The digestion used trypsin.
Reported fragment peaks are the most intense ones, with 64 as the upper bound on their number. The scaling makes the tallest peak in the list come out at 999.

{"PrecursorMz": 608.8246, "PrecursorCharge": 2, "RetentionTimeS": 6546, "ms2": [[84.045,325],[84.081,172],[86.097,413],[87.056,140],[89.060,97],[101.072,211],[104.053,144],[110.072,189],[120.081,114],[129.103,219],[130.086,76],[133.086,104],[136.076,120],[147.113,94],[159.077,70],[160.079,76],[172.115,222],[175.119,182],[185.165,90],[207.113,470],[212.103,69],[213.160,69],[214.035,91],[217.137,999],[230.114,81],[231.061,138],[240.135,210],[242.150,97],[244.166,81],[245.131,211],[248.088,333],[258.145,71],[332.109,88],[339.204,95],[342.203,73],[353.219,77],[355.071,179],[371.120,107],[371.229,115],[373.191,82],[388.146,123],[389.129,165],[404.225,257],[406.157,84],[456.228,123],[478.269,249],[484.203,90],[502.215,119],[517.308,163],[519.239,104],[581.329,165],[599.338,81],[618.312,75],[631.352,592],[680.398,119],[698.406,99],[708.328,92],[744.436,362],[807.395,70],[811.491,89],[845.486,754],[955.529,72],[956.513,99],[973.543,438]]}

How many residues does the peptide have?
A total of 11 residues.

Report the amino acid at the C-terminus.
D (aspartate).

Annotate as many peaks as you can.
248.09 = y(2); 406.16 = y(4); 519.24 = y(5); 618.31 = y(6); 258.15 = b(2); 371.23 = b(3); 599.34 = b(5); 698.41 = b(6); 811.49 = b(7); 231.06 = y(2)-NH3; 332.11 = y(3)-NH3; 388.15 = y(4)-H2O; 389.13 = y(4)-NH3; 502.22 = y(5)-NH3; 240.14 = b(2)-H2O; 353.22 = b(3)-H2O; 581.33 = b(5)-H2O; 680.40 = b(6)-H2O; 342.20 = internal-LEV; 84.05 = immonium E-H2O; 84.08 = immonium K-NH3; 86.10 = immonium L/I; 87.06 = immonium N

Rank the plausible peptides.
EKLEVVLGTND (near certain)
Probably co-isolated: MLQTINLTQR, charge 2, m/z 609.34; its peaks: 175.12 = y(1); 245.13 = b(2); 373.19 = b(3); 404.23 = y(3); 517.31 = y(4); 631.35 = y(5); 744.44 = y(6); 845.49 = y(7); 973.54 = y(8)